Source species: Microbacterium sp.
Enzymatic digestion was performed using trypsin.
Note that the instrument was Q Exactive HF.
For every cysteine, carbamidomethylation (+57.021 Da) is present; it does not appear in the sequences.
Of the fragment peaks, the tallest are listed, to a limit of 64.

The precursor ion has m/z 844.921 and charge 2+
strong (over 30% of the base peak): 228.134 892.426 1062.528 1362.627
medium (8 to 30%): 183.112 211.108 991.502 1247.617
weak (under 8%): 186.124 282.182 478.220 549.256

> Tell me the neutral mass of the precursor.
Evaluating 2 × (m/z − 1.00728) gives 1687.827 Da.

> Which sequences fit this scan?
LNVDGQAVTLEASDEK
Estimated probability: 99%

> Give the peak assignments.
b2 at 228.13, y8 at 892.43, y10 at 1062.53, y13 at 1362.63, y9 at 991.50, b2-NH3 at 211.11, y12 at 1247.62, y5 at 549.26, y4 at 478.22

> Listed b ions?
b2.